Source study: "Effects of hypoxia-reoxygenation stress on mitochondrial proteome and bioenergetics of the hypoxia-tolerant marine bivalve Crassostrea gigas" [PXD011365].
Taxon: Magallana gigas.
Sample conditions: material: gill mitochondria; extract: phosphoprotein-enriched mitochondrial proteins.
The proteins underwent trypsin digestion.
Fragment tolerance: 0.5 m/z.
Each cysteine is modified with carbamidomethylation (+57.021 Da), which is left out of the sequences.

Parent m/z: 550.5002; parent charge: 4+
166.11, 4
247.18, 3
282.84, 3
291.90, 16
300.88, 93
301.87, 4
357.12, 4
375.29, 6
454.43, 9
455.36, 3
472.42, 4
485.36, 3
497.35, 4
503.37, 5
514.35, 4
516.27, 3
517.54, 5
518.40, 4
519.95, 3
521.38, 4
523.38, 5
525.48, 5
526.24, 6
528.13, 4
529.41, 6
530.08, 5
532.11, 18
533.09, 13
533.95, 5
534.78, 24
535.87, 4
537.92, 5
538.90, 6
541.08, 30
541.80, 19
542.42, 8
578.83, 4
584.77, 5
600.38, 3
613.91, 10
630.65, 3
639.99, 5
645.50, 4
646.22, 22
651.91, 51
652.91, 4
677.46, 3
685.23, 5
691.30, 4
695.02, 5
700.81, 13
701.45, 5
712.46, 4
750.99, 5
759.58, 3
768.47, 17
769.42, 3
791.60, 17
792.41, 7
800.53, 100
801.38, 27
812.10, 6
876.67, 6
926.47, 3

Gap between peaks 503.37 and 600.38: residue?
Gap of 97.01 observed, consistent with residue mass 97.05 for proline (P).

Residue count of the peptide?
19 residues long.

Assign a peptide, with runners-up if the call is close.
VM(ox)NSEGEM(ox)TEKSEDPKIDK
How sure: 99%

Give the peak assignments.
375.29 -> y3+ +IDK; 503.37 -> y4+ +K; 600.38 -> y5+ +P; 300.88 -> y5++; 645.50 -> y11++; 812.10 -> y14++ +GEM(ox); 541.80 -> y14+++; 613.91 -> y16+++ +SE; 651.91 -> y17+++ +N; 700.81 -> y18+++ +M(ox); 247.18 -> b2+ +VM(ox); 800.53 -> b14++; 485.36 -> y4-H2O+; 791.60 -> b14-H2O++

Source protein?
2-oxoisovalerate dehydrogenase subunit alpha (A0A8W8HNG8), residues 68 to 86; the same sequence is also encoded elsewhere (other genes: 2).

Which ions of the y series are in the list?
y3, y4, y5, y11, y14, y16, y17 and y18.

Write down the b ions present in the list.
b2 and b14.